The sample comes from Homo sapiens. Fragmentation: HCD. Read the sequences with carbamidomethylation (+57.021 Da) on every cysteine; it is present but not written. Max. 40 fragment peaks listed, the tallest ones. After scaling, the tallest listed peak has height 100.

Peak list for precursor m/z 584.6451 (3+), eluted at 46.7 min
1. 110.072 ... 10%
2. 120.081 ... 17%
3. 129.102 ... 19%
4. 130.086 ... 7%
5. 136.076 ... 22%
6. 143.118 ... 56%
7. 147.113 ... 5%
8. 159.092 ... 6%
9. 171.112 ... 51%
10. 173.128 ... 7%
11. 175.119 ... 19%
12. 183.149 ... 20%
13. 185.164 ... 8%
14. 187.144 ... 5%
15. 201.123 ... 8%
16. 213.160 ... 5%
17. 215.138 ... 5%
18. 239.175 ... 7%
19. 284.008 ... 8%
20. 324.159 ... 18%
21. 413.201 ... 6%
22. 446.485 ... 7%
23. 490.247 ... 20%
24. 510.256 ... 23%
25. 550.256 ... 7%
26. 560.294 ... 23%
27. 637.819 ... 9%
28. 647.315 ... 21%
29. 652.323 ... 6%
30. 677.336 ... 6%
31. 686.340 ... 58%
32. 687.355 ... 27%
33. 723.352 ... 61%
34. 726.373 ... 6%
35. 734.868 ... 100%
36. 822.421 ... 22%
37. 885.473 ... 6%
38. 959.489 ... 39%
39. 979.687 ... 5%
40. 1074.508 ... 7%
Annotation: 175.12 = y(1) +R, 560.29 = y(4) +AQW, 723.35 = y(5) +Y, 822.42 = y(6) +V, 959.49 = y(7) +H, 1074.51 = y(8) +D, 637.82 = y(10)²⁺ +SL, 686.34 = y(11)²⁺ +P, 734.87 = y(12)²⁺ +P, 490.25 = y(12)³⁺, 171.11 = b(2) +AV, 677.34 = y(11)-H2O²⁺, 687.36 = b(13)-H2O²⁺, 143.12 = a(2), 173.13 = int. SL-CO, 185.16 = int. VL-CO, 201.12 = int. SL, 213.16 = int. VL, 413.20 = int. PSLD, 510.26 = int. PPSLD, 647.32 = int. PPSLDH, 110.07 = imm(H), 136.08 = imm(Y), 159.09 = imm(W)
Candidate: AVLPPSLDHVYAQWR, very high
Mods: none; Chemical formula: C82H122N22O21; Monoisotopic mass: 1750.9155 Da; Precursor error: -1.2 ppm; Bond coverage: 10 of 14